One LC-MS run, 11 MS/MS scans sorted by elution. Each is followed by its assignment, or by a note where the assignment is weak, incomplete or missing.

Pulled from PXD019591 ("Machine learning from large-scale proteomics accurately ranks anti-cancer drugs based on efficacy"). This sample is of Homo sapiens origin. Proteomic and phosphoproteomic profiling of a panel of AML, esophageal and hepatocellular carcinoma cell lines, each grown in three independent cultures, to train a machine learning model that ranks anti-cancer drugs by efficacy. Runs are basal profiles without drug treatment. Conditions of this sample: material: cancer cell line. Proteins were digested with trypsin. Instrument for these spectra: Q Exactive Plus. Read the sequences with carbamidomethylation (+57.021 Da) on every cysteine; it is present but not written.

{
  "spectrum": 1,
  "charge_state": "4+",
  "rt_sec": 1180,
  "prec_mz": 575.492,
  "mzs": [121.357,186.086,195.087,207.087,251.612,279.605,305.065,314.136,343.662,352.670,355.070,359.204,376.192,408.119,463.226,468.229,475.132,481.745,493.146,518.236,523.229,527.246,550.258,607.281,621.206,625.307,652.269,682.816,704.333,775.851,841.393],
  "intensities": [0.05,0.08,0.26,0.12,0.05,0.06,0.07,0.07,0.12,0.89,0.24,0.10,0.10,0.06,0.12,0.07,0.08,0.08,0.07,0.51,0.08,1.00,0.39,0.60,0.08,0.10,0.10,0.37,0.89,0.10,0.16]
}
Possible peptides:
1) HS[Phospho]TSQEGQDTIHGHPGSSSGGR: strong, 90%
Annotation:
704.333	y8
352.670	y8^2
607.281	y7
518.236	y11^2
550.258	y6
682.816	y14^2
195.087	int HG
841.393	y9
463.226	y5
343.662	y8-H2O^2
207.087	b2-H3PO4
652.269	b6-H3PO4
625.307	y13^2
376.192	y4
621.206	b5
523.229	b5-H3PO4
475.132	b4-H2O
186.086	int GQ
305.065	b2
493.146	b4

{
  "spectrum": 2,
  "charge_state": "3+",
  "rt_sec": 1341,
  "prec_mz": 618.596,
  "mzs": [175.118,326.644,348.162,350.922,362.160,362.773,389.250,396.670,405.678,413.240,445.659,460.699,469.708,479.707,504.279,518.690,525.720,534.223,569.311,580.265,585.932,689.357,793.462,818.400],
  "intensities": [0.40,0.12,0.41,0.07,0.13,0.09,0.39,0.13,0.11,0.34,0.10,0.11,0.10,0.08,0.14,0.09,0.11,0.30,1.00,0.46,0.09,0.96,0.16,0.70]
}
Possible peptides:
1) DSSRHS[Phospho]ASQEGQDTIR: very weak, 35%
2) DSS[Phospho]RHSASQEGQDTIR: very weak, 35%
3) DS[Phospho]SRHSASQEGQDTIR: very weak, 30%
Annotation (best match):
689.357	y6
818.400	y7
175.118	y1
389.250	y3
534.223	b10-H3PO4^2
504.279	y4
362.160	b7-H3PO4^2
326.644	b6-H3PO4^2
405.678	b8-H3PO4^2
445.659	b8-H2O^2
469.708	b9-H3PO4^2
518.690	b9^2
585.932	prec-H3PO4^3

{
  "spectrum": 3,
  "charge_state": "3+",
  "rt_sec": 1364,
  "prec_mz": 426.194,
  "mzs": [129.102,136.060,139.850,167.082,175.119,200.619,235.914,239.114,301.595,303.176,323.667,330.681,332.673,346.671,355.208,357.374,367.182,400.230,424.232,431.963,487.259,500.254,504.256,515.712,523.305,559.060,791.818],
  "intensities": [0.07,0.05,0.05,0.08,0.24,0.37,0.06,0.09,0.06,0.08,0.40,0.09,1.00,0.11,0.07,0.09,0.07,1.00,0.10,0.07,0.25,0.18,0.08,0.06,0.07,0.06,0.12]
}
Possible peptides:
1) HTTSVS[Phospho]PSPAGR: moderate, 70%
2) HTTS[Phospho]VSPSPAGR: very weak, 15%
Annotation (best match):
400.230	y4
200.619	y4^2
487.259	y5
175.119	y1
346.671	b7-H3PO4^2
239.114	b2
303.176	y3

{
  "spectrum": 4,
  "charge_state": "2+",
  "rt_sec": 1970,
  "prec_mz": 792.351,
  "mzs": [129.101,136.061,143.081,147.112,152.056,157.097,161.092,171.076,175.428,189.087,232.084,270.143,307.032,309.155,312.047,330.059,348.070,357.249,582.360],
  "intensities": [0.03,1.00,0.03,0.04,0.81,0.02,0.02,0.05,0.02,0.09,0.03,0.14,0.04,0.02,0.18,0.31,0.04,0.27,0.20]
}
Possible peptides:
1) STVGSSDNSS[Phospho]PQPLK: weak, 50%
2) STVGSS[Phospho]DNSSPQPLK: very weak, 15%
3) STVGSSDNS[Phospho]SPQPLK: very weak, 10%
4) STVGS[Phospho]SDNSSPQPLK: very weak, 10%
Annotation (best match):
357.249	y3
582.360	y5
270.143	b3-H2O
189.087	b2
171.076	b2-H2O
147.112	y1
129.101	y1-H2O
161.092	a2

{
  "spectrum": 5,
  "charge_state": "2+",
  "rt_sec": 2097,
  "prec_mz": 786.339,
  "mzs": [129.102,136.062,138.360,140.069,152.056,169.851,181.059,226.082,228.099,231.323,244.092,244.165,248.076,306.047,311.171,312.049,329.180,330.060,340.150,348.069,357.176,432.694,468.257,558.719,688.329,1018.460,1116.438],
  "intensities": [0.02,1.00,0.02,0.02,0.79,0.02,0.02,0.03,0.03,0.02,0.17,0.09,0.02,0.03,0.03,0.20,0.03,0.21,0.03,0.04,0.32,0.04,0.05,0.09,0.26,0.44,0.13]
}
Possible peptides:
1) QDLVPGS[Phospho]PDDSHPK: strong, 90%
Annotation:
1018.460	y10-H3PO4
357.176	b3
244.092	b2
1116.438	y10
244.165	y2
558.719	y10^2
468.257	y4
432.694	y8-H3PO4^2
340.150	b3-NH3
226.082	b2-H2O
329.180	a3
129.102	y1-H2O

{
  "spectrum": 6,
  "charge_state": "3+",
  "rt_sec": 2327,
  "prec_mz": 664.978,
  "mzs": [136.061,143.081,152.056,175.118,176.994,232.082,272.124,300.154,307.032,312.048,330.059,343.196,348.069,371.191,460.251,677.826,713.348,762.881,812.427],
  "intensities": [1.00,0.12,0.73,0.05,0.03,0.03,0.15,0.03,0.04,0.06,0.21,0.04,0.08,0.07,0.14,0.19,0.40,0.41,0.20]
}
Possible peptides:
1) AAEVVASAMRPGPES[Phospho]PSTR: moderate, 75%
2) AAEVVAS[Phospho]AMRPGPESPSTR: very weak, 10%
Annotation (best match):
762.881	y15-H3PO4^2
713.348	y14-H3PO4^2
677.826	y13-H3PO4^2
272.124	b3
460.251	y4
143.081	b2
371.191	b4
175.118	y1
343.196	a4
300.154	int AEV

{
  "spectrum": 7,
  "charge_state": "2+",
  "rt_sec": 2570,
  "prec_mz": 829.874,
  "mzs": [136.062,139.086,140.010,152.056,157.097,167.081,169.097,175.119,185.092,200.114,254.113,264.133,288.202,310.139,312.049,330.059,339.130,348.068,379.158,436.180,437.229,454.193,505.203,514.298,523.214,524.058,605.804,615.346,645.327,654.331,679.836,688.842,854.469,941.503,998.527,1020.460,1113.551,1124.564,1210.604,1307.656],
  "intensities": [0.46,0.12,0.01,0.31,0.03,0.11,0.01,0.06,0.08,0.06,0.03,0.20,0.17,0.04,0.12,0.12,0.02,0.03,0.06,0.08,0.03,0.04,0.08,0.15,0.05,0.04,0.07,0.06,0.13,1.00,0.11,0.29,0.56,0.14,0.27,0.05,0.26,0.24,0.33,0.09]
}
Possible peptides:
1) SPS[Phospho]PPDGSPAATPEIR: strong, 95%
Annotation:
654.331	y13^2
854.469	y8
1210.604	y12
688.842	y14-H3PO4^2
998.527	y10
1113.551	y11
288.202	y2
514.298	y4
941.503	y9
645.327	y13-H2O^2
167.081	b2-H2O
1307.656	y13
185.092	b2
605.804	y12^2
615.346	y5
175.119	y1
310.139	int PPD
454.193	int PPDGS
254.113	b3-H3PO4
157.097	a2
169.097	int PA

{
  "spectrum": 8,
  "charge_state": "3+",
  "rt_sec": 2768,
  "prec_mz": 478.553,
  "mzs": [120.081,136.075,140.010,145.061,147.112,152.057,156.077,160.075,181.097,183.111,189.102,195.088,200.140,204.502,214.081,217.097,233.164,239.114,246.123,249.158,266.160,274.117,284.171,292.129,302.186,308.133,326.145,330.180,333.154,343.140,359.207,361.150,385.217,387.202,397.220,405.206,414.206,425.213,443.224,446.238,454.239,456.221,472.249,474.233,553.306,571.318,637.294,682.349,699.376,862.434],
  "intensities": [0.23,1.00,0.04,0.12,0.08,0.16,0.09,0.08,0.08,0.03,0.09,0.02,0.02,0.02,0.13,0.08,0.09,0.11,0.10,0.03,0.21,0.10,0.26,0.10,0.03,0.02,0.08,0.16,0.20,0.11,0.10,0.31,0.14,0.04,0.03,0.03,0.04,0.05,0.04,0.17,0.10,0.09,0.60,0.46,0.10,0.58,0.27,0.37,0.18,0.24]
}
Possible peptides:
1) SGS[Phospho]FLYQVSTHK: strong, 90%
2) S[Phospho]GSFLYQVSTHK: very weak, 10%
Annotation (best match):
136.075	Y immonium
472.249	y4
571.318	y5
474.233	b5-H3PO4
682.349	y6-NH3
361.150	b4-H3PO4
637.294	b6-H3PO4
284.171	y2
862.434	y7
120.081	F immonium
266.160	y2-H2O
699.376	y6
385.217	y3
214.081	b3-H3PO4
145.061	b2
239.114	int TH
292.129	int YQ
454.239	y4-H2O
553.306	y5-H2O
147.112	y1
326.145	int STH
425.213	int VSTH
308.133	int STH-H2O

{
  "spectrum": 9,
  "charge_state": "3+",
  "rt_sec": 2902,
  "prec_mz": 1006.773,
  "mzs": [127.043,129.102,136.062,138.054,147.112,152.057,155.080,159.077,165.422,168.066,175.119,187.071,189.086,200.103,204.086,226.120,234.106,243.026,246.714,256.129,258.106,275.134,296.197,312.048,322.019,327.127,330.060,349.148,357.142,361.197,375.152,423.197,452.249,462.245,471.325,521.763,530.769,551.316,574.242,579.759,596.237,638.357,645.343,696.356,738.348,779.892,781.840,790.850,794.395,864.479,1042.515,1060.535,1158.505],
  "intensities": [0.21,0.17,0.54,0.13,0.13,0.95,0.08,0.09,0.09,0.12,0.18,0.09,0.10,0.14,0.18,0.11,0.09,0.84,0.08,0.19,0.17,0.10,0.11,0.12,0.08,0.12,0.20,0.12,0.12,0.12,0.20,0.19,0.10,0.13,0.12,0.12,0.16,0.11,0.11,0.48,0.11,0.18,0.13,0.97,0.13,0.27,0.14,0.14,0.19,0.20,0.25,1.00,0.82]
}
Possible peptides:
1) TSADAQEPASPVVSPQQS[Phospho]PPTS[Phospho]PHTWR: weak, 50%
2) TSADAQEPAS[Phospho]PVVSPQQSPPTS[Phospho]PHTWR: very weak, 20%
3) TSADAQEPASPVVS[Phospho]PQQSPPTS[Phospho]PHTWR: very weak, 10%
4) TSADAQEPASPVVSPQQS[Phospho]PPT[Phospho]SPHTWR: very weak, 5%
Annotation (best match):
1060.535	y9-H3PO4
696.356	y5
1158.505	y9
579.759	y9^2
375.152	b4
256.129	int PAS
175.119	y1
258.106	int ADA
530.769	y9-H3PO4^2
790.850	y13-H3PO4^2
462.245	y3
361.197	y2
357.142	b4-H2O
574.242	b6
296.197	int PVV
551.316	int PASPVV
452.249	int PASPV
189.086	b2

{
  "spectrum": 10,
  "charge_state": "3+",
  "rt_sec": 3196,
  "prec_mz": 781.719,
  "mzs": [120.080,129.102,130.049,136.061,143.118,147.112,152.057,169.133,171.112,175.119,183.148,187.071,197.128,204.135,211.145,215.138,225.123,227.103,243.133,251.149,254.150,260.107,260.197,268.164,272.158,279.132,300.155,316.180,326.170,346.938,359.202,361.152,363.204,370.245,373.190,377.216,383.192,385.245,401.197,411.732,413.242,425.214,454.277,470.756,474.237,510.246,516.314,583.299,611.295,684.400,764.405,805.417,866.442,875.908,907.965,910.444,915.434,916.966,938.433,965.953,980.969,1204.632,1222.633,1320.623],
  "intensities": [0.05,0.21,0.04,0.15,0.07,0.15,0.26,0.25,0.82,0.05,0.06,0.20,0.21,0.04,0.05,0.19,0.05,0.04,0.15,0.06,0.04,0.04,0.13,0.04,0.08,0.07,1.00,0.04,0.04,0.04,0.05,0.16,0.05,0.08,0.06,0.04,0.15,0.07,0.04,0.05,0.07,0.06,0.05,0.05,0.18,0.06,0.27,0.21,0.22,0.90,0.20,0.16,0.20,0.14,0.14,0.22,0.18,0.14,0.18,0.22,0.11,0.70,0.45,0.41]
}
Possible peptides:
1) LGELTMQLHPVADSS[Phospho]PAGAQIK: strong, 90%
2) LGELTMQLHPVADS[Phospho]SPAGAQIK: very weak, 10%
Annotation (best match):
300.155	b3
684.400	y7
171.112	b2
1222.633	y13-H3PO4
1320.623	y13
516.314	y5
169.133	int PV-CO
965.953	y18^2
129.102	y1-H2O
197.128	int PV
866.442	y17-H3PO4^2
187.071	int GE
215.138	int LT
915.434	y17^2
938.433	y9
474.237	int LTMQ
361.152	int TMQ
383.192	int PVAD
243.133	int EL
147.112	y1
916.966	y18-H3PO4^2
260.197	y2
370.245	y3-H2O
272.158	a3
413.242	b4
143.118	a2
385.245	a4
425.214	int PAGAQ
251.149	int LH
510.246	int MQLH
373.190	int MQL
225.123	int EL-H2O
260.107	int MQ
268.164	int PVA
377.216	y8-H3PO4^2

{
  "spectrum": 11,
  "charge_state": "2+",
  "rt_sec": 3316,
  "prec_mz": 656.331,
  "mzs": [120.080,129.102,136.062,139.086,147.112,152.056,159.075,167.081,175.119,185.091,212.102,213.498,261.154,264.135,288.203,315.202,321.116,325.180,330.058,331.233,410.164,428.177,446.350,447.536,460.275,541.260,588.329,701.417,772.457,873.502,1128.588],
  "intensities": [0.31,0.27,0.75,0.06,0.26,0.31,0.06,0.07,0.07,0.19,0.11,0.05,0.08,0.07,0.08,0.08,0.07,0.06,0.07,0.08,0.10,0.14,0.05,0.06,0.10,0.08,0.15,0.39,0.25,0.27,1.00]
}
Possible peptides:
1) IS[Phospho]GTTALQEALK: strong, 85%
2) ISGT[Phospho]TALQEALK: very weak, 15%
Annotation (best match):
701.417	y6
873.502	y8
129.102	y1-H2O
147.112	y1
772.457	y7
588.329	y5
460.275	y4
331.233	y3